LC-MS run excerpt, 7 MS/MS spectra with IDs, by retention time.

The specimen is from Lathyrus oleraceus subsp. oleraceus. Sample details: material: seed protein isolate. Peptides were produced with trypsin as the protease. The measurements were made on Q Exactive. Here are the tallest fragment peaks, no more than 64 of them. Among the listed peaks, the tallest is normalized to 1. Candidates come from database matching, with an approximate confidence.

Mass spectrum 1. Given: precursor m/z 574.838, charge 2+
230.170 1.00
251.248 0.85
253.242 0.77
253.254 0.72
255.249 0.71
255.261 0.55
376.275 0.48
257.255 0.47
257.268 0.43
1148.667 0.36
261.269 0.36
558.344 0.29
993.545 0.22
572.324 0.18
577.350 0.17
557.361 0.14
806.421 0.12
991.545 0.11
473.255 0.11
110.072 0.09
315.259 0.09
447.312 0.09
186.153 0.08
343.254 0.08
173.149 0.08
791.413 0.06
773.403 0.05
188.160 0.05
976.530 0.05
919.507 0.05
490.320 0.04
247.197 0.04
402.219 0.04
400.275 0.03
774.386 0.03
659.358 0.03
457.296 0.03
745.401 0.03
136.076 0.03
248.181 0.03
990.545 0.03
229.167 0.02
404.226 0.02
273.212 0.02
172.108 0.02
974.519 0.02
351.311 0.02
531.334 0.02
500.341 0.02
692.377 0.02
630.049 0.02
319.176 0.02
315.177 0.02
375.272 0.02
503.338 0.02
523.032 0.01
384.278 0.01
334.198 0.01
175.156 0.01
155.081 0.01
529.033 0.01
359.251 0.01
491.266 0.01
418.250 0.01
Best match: (+229.16)-LGGDSNK(+229.16)
Match probability: 90%
Ions assigned:
230.170 1.00 <intact tag>
251.248 0.85 <unassigned>
253.242 0.77 <unassigned>
253.254 0.72 <unassigned>
255.249 0.71 <unassigned>
255.261 0.55 <unassigned>
376.275 0.48 <y1>
257.255 0.47 <unassigned>
257.268 0.43 <unassigned>
1148.667 0.36 <precursor>
261.269 0.36 <unassigned>
558.344 0.29 <unassigned>
993.545 0.22 <unassigned>
572.324 0.18 <b4>
577.350 0.17 <y3>
557.361 0.14 <unassigned>
806.421 0.12 <y6>
991.545 0.11 <unassigned>
473.255 0.11 <unassigned>
110.072 0.09 <unassigned>
315.259 0.09 <a1>
447.312 0.09 <unassigned>
186.153 0.08 <unassigned>
343.254 0.08 <b1>
173.149 0.08 <unassigned>
791.413 0.06 <unassigned>
773.403 0.05 <b6>
188.160 0.05 <unassigned>
976.530 0.05 <unassigned>
919.507 0.05 <unassigned>
490.320 0.04 <y2>
247.197 0.04 <unassigned>
402.219 0.04 <unassigned>
400.275 0.03 <b2>
774.386 0.03 <unassigned>
659.358 0.03 <b5>
457.296 0.03 <b3>
745.401 0.03 <a6>
136.076 0.03 <unassigned>
248.181 0.03 <unassigned>
990.545 0.03 <unassigned>
229.167 0.02 <unassigned>
404.226 0.02 <unassigned>
273.212 0.02 <unassigned>
172.108 0.02 <unassigned>
974.519 0.02 <unassigned>
351.311 0.02 <unassigned>
531.334 0.02 <unassigned>
500.341 0.02 <unassigned>
692.377 0.02 <y4>
630.049 0.02 <unassigned>
319.176 0.02 <unassigned>
315.177 0.02 <unassigned>
375.272 0.02 <unassigned>
503.338 0.02 <unassigned>
523.032 0.01 <unassigned>
384.278 0.01 <unassigned>
334.198 0.01 <unassigned>
175.156 0.01 <unassigned>
155.081 0.01 <unassigned>
529.033 0.01 <unassigned>
359.251 0.01 <y1-NH3>
491.266 0.01 <unassigned>
418.250 0.01 <unassigned>

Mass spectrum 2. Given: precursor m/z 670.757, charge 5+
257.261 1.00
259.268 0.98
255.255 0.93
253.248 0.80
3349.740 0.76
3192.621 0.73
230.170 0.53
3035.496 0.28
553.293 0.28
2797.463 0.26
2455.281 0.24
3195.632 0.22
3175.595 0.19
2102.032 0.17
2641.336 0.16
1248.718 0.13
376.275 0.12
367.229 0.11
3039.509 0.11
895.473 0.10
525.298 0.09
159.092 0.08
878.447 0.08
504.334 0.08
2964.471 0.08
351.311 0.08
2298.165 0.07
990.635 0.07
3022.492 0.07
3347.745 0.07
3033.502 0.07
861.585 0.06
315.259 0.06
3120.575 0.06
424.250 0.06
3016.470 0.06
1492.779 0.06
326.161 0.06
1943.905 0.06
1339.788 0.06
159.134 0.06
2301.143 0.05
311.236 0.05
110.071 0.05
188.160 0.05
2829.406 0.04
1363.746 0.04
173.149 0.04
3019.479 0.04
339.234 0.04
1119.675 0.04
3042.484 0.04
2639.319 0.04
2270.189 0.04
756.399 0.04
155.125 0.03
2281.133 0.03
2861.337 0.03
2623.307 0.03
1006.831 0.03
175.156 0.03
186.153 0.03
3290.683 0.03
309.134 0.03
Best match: (+229.16)-HGEWRPSYEK(+229.16)EEDEEEK(+229.16)QK(+229.16)
Match probability: 99%
Ions assigned:
257.261 1.00 <unassigned>
259.268 0.98 <unassigned>
255.255 0.93 <unassigned>
253.248 0.80 <unassigned>
3349.740 0.76 <precursor>
3192.621 0.73 <unassigned>
230.170 0.53 <intact tag>
3035.496 0.28 <unassigned>
553.293 0.28 <b3>
2797.463 0.26 <y16>
2455.281 0.24 <y14>
3195.632 0.22 <unassigned>
3175.595 0.19 <unassigned>
2102.032 0.17 <b13>
2641.336 0.16 <unassigned>
1248.718 0.13 <y6>
376.275 0.12 <y1>
367.229 0.11 <b1>
3039.509 0.11 <unassigned>
895.473 0.10 <b5>
525.298 0.09 <a3>
159.092 0.08 <immonium W>
878.447 0.08 <b5-NH3>
504.334 0.08 <y2>
2964.471 0.08 <unassigned>
351.311 0.08 <unassigned>
2298.165 0.07 <unassigned>
990.635 0.07 <y4>
3022.492 0.07 <unassigned>
3347.745 0.07 <unassigned>
3033.502 0.07 <unassigned>
861.585 0.06 <y3>
315.259 0.06 <unassigned>
3120.575 0.06 <unassigned>
424.250 0.06 <b2>
3016.470 0.06 <unassigned>
1492.779 0.06 <y8>
326.161 0.06 <unassigned>
1943.905 0.06 <unassigned>
1339.788 0.06 <unassigned>
159.134 0.06 <unassigned>
2301.143 0.05 <unassigned>
311.236 0.05 <unassigned>
110.071 0.05 <immonium H>
188.160 0.05 <unassigned>
2829.406 0.04 <b17-NH3>
1363.746 0.04 <y7>
173.149 0.04 <unassigned>
3019.479 0.04 <unassigned>
339.234 0.04 <a1>
1119.675 0.04 <y5>
3042.484 0.04 <unassigned>
2639.319 0.04 <unassigned>
2270.189 0.04 <unassigned>
756.399 0.04 <unassigned>
155.125 0.03 <unassigned>
2281.133 0.03 <unassigned>
2861.337 0.03 <unassigned>
2623.307 0.03 <unassigned>
1006.831 0.03 <unassigned>
175.156 0.03 <unassigned>
186.153 0.03 <unassigned>
3290.683 0.03 <unassigned>
309.134 0.03 <unassigned>

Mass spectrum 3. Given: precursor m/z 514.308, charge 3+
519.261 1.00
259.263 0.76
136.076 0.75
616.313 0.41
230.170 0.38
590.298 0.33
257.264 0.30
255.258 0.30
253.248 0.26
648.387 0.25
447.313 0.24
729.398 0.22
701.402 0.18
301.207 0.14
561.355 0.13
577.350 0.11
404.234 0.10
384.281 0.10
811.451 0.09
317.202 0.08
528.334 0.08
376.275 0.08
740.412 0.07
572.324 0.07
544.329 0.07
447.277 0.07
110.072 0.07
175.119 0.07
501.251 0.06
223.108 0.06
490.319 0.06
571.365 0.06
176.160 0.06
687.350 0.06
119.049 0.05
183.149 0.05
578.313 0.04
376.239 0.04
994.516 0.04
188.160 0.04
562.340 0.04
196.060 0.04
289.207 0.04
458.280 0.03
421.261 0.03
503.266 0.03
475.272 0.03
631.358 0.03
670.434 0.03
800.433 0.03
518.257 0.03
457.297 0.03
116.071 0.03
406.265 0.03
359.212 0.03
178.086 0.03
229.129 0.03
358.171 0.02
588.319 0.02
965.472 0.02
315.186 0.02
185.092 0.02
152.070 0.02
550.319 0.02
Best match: (+229.16)-EVLVATHDAK(+229.16)
Match probability: 90%
Ions assigned:
519.261 1.00 <unassigned>
259.263 0.76 <unassigned>
136.076 0.75 <unassigned>
616.313 0.41 <unassigned>
230.170 0.38 <intact tag>
590.298 0.33 <unassigned>
257.264 0.30 <unassigned>
255.258 0.30 <unassigned>
253.248 0.26 <unassigned>
648.387 0.25 <unassigned>
447.313 0.24 <y2>
729.398 0.22 <unassigned>
701.402 0.18 <unassigned>
301.207 0.14 <unassigned>
561.355 0.13 <unassigned>
577.350 0.11 <unassigned>
404.234 0.10 <unassigned>
384.281 0.10 <unassigned>
811.451 0.09 <unassigned>
317.202 0.08 <unassigned>
528.334 0.08 <unassigned>
376.275 0.08 <y1>
740.412 0.07 <unassigned>
572.324 0.07 <unassigned>
544.329 0.07 <y3-H2O>
447.277 0.07 <unassigned>
110.072 0.07 <immonium H>
175.119 0.07 <unassigned>
501.251 0.06 <unassigned>
223.108 0.06 <unassigned>
490.319 0.06 <unassigned>
571.365 0.06 <b3>
176.160 0.06 <unassigned>
687.350 0.06 <unassigned>
119.049 0.05 <unassigned>
183.149 0.05 <unassigned>
578.313 0.04 <unassigned>
376.239 0.04 <unassigned>
994.516 0.04 <unassigned>
188.160 0.04 <unassigned>
562.340 0.04 <y3>
196.060 0.04 <unassigned>
289.207 0.04 <unassigned>
458.280 0.03 <b2>
421.261 0.03 <unassigned>
503.266 0.03 <unassigned>
475.272 0.03 <unassigned>
631.358 0.03 <unassigned>
670.434 0.03 <b4>
800.433 0.03 <unassigned>
518.257 0.03 <unassigned>
457.297 0.03 <unassigned>
116.071 0.03 <unassigned>
406.265 0.03 <unassigned>
359.212 0.03 <b1>
178.086 0.03 <unassigned>
229.129 0.03 <unassigned>
358.171 0.02 <unassigned>
588.319 0.02 <unassigned>
965.472 0.02 <unassigned>
315.186 0.02 <unassigned>
185.092 0.02 <unassigned>
152.070 0.02 <unassigned>
550.319 0.02 <unassigned>

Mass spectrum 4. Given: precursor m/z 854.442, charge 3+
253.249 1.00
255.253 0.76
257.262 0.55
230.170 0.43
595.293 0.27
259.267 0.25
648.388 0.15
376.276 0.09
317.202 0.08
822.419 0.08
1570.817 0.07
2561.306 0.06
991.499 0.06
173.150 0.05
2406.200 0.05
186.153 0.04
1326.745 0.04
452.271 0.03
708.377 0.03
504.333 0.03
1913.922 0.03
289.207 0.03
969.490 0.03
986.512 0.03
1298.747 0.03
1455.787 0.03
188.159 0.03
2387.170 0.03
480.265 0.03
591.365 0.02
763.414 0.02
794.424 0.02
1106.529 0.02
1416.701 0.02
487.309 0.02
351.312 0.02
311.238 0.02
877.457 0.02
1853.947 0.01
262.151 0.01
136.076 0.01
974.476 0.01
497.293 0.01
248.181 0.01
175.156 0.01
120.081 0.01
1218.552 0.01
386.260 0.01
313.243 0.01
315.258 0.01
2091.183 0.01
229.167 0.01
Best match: (+229.16)-SYDLNFK(+229.16)EDNNDGSQK(+229.16)
Match probability: 99%
Ions assigned:
253.249 1.00 <unassigned>
255.253 0.76 <unassigned>
257.262 0.55 <unassigned>
230.170 0.43 <intact tag>
595.293 0.27 <b3>
259.267 0.25 <unassigned>
648.388 0.15 <y4>
376.276 0.09 <y1>
317.202 0.08 <b1>
822.419 0.08 <b5>
1570.817 0.07 <b9>
2561.306 0.06 <precursor>
991.499 0.06 <y7>
173.150 0.05 <unassigned>
2406.200 0.05 <unassigned>
186.153 0.04 <unassigned>
1326.745 0.04 <b7>
452.271 0.03 <a2>
708.377 0.03 <b4>
504.333 0.03 <y2>
1913.922 0.03 <b12>
289.207 0.03 <a1>
969.490 0.03 <b6>
986.512 0.03 <unassigned>
1298.747 0.03 <a7>
1455.787 0.03 <b8>
188.159 0.03 <unassigned>
2387.170 0.03 <unassigned>
480.265 0.03 <b2>
591.365 0.02 <y3>
763.414 0.02 <y5>
794.424 0.02 <a5>
1106.529 0.02 <y8>
1416.701 0.02 <unassigned>
487.309 0.02 <y2-NH3>
351.312 0.02 <unassigned>
311.238 0.02 <unassigned>
877.457 0.02 <y6>
1853.947 0.01 <y12>
262.151 0.01 <unassigned>
136.076 0.01 <immonium Y>
974.476 0.01 <y7-NH3>
497.293 0.01 <unassigned>
248.181 0.01 <unassigned>
175.156 0.01 <unassigned>
120.081 0.01 <immonium F>
1218.552 0.01 <y9-NH3>
386.260 0.01 <unassigned>
313.243 0.01 <unassigned>
315.258 0.01 <unassigned>
2091.183 0.01 <unassigned>
229.167 0.01 <unassigned>

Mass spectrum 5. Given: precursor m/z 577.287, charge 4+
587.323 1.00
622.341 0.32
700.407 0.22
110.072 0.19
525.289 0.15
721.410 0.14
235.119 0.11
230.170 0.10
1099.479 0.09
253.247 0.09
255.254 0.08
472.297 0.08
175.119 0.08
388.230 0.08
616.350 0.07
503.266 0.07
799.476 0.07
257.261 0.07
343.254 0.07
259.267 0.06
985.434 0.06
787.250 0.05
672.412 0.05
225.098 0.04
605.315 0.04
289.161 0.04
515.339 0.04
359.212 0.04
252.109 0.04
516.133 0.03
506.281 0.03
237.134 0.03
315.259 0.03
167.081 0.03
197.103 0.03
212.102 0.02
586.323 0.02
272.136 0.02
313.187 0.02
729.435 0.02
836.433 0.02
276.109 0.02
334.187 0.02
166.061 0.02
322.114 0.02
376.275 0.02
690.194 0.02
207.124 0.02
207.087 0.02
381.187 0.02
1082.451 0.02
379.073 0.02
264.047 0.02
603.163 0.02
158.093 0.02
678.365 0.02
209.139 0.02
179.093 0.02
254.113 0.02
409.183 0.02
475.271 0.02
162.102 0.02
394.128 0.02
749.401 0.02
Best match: [+229.1629]-LEDIVPSSHNC[+45.9877]DVPHVNR
Match probability: 90%
Ions assigned:
587.323 1.00 <b3>
622.341 0.32 <y5>
700.407 0.22 <b4>
110.072 0.19 <immonium H>
525.289 0.15 <y4>
721.410 0.14 <y6>
235.119 0.11 <internal PH>
230.170 0.10 <intact tag>
1099.479 0.09 <y9>
253.247 0.09 <unassigned>
255.254 0.08 <unassigned>
472.297 0.08 <b2>
175.119 0.08 <y1>
388.230 0.08 <y3>
616.350 0.07 <unassigned>
503.266 0.07 <unassigned>
799.476 0.07 <b5>
257.261 0.07 <unassigned>
343.254 0.07 <b1>
259.267 0.06 <unassigned>
985.434 0.06 <y8>
787.250 0.05 <unassigned>
672.412 0.05 <a4>
225.098 0.04 <internal SH>
605.315 0.04 <y5-NH3>
289.161 0.04 <y2>
515.339 0.04 <unassigned>
359.212 0.04 <unassigned>
252.109 0.04 <internal HN>
516.133 0.03 <internal HNC[+45.9877]D>
506.281 0.03 <unassigned>
237.134 0.03 <internal HV>
315.259 0.03 <a1>
167.081 0.03 <unassigned>
197.103 0.03 <internal SH-CO>
212.102 0.02 <unassigned>
586.323 0.02 <unassigned>
272.136 0.02 <y2-NH3>
313.187 0.02 <unassigned>
729.435 0.02 <unassigned>
836.433 0.02 <y7>
276.109 0.02 <unassigned>
334.187 0.02 <internal VPH>
166.061 0.02 <unassigned>
322.114 0.02 <unassigned>
376.275 0.02 <unassigned>
690.194 0.02 <unassigned>
207.124 0.02 <internal PH-CO>
207.087 0.02 <internal SH-H2O>
381.187 0.02 <unassigned>
1082.451 0.02 <y9-NH3>
379.073 0.02 <internal NC[+45.9877]D>
264.047 0.02 <internal NC[+45.9877]>
603.163 0.02 <unassigned>
158.093 0.02 <y1-NH3>
678.365 0.02 <unassigned>
209.139 0.02 <internal HV-CO>
179.093 0.02 <unassigned>
254.113 0.02 <unassigned>
409.183 0.02 <internal PSSH>
475.271 0.02 <unassigned>
162.102 0.02 <unassigned>
394.128 0.02 <unassigned>
749.401 0.02 <unassigned>

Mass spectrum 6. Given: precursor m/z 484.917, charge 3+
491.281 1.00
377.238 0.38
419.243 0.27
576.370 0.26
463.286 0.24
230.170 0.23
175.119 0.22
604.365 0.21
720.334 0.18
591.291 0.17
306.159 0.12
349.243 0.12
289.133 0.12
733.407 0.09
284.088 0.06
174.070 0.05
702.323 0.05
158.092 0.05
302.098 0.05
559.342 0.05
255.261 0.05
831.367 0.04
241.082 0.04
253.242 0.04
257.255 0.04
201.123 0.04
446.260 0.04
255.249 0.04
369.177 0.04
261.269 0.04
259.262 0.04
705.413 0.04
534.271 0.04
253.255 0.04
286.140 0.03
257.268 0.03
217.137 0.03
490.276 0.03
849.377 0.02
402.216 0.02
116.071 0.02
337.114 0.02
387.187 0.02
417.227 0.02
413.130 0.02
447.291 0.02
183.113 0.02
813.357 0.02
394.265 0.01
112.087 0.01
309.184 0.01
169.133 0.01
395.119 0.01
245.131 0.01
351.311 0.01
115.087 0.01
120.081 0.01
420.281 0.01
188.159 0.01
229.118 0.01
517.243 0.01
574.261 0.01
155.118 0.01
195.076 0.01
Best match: (+229.16)-FNLEEGDIMR
Match probability: 99%
Ions assigned:
491.281 1.00 <b2>
377.238 0.38 <b1>
419.243 0.27 <y3>
576.370 0.26 <a3>
463.286 0.24 <a2>
230.170 0.23 <intact tag>
175.119 0.22 <y1>
604.365 0.21 <b3>
720.334 0.18 <y6>
591.291 0.17 <y5>
306.159 0.12 <y2>
349.243 0.12 <a1>
289.133 0.12 <y2-NH3>
733.407 0.09 <b4>
284.088 0.06 <internal EGD-H2O>
174.070 0.05 <unassigned>
702.323 0.05 <y6-H2O>
158.092 0.05 <y1-NH3>
302.098 0.05 <internal EGD>
559.342 0.05 <unassigned>
255.261 0.05 <unassigned>
831.367 0.04 <y7-H2O>
241.082 0.04 <unassigned>
253.242 0.04 <unassigned>
257.255 0.04 <unassigned>
201.123 0.04 <internal DI-CO>
446.260 0.04 <unassigned>
255.249 0.04 <unassigned>
369.177 0.04 <unassigned>
261.269 0.04 <unassigned>
259.262 0.04 <unassigned>
705.413 0.04 <a4>
534.271 0.04 <y4>
253.255 0.04 <unassigned>
286.140 0.03 <internal GDI>
257.268 0.03 <unassigned>
217.137 0.03 <internal IM-CO>
490.276 0.03 <unassigned>
849.377 0.02 <y7>
402.216 0.02 <y3-NH3>
116.071 0.02 <unassigned>
337.114 0.02 <unassigned>
387.187 0.02 <unassigned>
417.227 0.02 <unassigned>
413.130 0.02 <unassigned>
447.291 0.02 <unassigned>
183.113 0.02 <unassigned>
813.357 0.02 <unassigned>
394.265 0.01 <unassigned>
112.087 0.01 <immonium R-NH3>
309.184 0.01 <unassigned>
169.133 0.01 <unassigned>
395.119 0.01 <unassigned>
245.131 0.01 <internal IM>
351.311 0.01 <unassigned>
115.087 0.01 <unassigned>
120.081 0.01 <immonium F>
420.281 0.01 <unassigned>
188.159 0.01 <unassigned>
229.118 0.01 <internal DI>
517.243 0.01 <y4-NH3>
574.261 0.01 <y5-NH3>
155.118 0.01 <unassigned>
195.076 0.01 <unassigned>

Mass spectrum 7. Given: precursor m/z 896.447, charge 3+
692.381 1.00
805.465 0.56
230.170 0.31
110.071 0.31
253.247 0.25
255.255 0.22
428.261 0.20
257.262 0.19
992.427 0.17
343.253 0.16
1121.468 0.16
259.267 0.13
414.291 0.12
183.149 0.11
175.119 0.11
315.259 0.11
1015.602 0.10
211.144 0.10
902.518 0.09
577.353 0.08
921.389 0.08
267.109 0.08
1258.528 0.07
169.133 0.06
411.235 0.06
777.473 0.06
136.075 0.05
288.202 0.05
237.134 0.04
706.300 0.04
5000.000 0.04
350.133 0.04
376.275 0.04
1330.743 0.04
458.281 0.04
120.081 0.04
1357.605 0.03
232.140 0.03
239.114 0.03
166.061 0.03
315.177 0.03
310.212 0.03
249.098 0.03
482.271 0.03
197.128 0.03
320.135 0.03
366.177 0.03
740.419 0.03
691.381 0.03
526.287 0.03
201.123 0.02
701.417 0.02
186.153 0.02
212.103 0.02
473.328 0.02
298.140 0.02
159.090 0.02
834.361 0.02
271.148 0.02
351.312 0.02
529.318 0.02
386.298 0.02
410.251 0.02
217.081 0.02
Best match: [+229.1629]-IAYDIPIVTDVHEASQC[+45.9877]EPVGR
Match probability: 90%
Ions assigned:
692.381 1.00 <b4>
805.465 0.56 <b5>
230.170 0.31 <intact tag>
110.071 0.31 <immonium H>
253.247 0.25 <unassigned>
255.255 0.22 <unassigned>
428.261 0.20 <y4>
257.262 0.19 <unassigned>
992.427 0.17 <y9>
343.253 0.16 <b1>
1121.468 0.16 <y10>
259.267 0.13 <unassigned>
414.291 0.12 <b2>
183.149 0.11 <internal IP-CO>
175.119 0.11 <y1>
315.259 0.11 <a1>
1015.602 0.10 <b7>
211.144 0.10 <internal IP>
902.518 0.09 <b6>
577.353 0.08 <b3>
921.389 0.08 <y8>
267.109 0.08 <internal HE>
1258.528 0.07 <y11>
169.133 0.06 <internal PV-CO>
411.235 0.06 <y4-NH3>
777.473 0.06 <a5>
136.075 0.05 <immonium Y>
288.202 0.05 <unassigned>
237.134 0.04 <internal VH>
706.300 0.04 <y6>
5000.000 0.04 <unassigned>
350.133 0.04 <internal AYD>
376.275 0.04 <unassigned>
1330.743 0.04 <b10>
458.281 0.04 <unassigned>
120.081 0.04 <unassigned>
1357.605 0.03 <y12>
232.140 0.03 <y2>
239.114 0.03 <internal HE-CO>
166.061 0.03 <unassigned>
315.177 0.03 <unassigned>
310.212 0.03 <internal PIV>
249.098 0.03 <internal HE-H2O>
482.271 0.03 <unassigned>
197.128 0.03 <internal PV>
320.135 0.03 <unassigned>
366.177 0.03 <internal VHE>
740.419 0.03 <unassigned>
691.381 0.03 <unassigned>
526.287 0.03 <internal PIVTD>
201.123 0.02 <internal VT>
701.417 0.02 <unassigned>
186.153 0.02 <unassigned>
212.103 0.02 <unassigned>
473.328 0.02 <unassigned>
298.140 0.02 <unassigned>
159.090 0.02 <unassigned>
834.361 0.02 <y7>
271.148 0.02 <unassigned>
351.312 0.02 <unassigned>
529.318 0.02 <unassigned>
386.298 0.02 <a2>
410.251 0.02 <y4-H2O>
217.081 0.02 <internal TD>